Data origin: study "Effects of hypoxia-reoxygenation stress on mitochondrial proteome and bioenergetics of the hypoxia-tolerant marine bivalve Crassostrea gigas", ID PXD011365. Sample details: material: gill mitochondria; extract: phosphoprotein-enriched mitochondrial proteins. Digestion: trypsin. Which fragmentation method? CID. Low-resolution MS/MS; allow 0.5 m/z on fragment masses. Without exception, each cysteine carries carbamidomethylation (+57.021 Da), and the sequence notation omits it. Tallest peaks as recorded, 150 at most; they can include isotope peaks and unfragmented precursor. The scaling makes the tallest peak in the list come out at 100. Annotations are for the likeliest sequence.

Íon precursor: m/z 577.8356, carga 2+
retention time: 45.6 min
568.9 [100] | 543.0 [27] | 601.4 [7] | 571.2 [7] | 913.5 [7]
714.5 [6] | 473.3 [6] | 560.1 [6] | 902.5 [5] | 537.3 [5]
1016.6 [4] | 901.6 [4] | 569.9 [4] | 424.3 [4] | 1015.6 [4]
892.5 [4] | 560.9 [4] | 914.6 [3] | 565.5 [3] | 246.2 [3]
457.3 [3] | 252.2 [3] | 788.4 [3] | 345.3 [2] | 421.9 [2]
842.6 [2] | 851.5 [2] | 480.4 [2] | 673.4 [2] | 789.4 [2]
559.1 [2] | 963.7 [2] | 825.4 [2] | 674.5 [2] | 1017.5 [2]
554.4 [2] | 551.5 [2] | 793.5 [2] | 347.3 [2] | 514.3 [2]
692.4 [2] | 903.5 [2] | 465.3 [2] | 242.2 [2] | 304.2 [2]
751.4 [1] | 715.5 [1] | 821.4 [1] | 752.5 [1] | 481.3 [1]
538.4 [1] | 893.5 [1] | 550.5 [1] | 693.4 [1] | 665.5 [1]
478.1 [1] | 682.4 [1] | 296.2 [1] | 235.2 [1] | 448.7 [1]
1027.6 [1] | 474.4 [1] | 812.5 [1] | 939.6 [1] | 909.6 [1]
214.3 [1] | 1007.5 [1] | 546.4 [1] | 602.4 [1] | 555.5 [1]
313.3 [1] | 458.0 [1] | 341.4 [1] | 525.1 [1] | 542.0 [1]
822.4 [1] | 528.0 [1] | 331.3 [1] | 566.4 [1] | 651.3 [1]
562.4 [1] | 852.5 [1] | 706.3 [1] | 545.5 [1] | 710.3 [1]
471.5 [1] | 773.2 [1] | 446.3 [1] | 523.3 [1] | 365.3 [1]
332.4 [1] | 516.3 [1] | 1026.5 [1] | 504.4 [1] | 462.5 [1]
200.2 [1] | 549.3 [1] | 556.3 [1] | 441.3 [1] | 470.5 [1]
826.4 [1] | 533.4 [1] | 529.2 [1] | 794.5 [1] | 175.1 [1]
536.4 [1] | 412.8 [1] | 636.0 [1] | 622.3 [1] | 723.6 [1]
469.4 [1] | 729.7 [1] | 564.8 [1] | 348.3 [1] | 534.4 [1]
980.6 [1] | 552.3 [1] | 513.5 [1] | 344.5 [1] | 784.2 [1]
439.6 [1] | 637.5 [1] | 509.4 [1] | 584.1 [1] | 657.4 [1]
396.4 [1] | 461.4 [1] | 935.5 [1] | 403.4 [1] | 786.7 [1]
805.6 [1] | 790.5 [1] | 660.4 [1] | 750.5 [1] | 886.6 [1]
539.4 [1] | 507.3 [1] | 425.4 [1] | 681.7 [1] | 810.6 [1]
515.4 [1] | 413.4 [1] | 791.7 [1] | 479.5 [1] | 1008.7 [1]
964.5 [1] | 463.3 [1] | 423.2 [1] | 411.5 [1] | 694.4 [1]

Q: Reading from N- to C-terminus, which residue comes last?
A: Arginine, R.

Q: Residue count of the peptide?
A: 10 residues.

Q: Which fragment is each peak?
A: 246.2 [y2 +AR] | 345.3 [y3 +V] | 473.3 [y4 +Q] | 601.4 [y5 +Q] | 714.5 [y6 +L] | 842.6 [y7 +Q] | 421.9 [y7++] | 913.5 [y8 +A] | 457.3 [y8++] | 424.3 [b4-NH3] | 537.3 [b5-NH3] | 892.5 [b8-NH3] | 568.9 [precursor-H2O++] | 425.4 [b4-NH3 isotope] | 474.4 [y4 isotope] | 538.4 [b5-NH3 isotope] | 602.4 [y5 isotope] | 715.5 [y6 isotope] | 893.5 [b8-NH3 isotope] | 914.6 [y8 isotope]

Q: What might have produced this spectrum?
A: QIAQLQQVAR (prob. 0.99)

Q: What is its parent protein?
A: Syntaxin-5 (CGI_10010550, K1QBE2), residues 95 to 104; it is shared, with other genes numbering 2.

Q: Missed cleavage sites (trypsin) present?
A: Zero missed sites.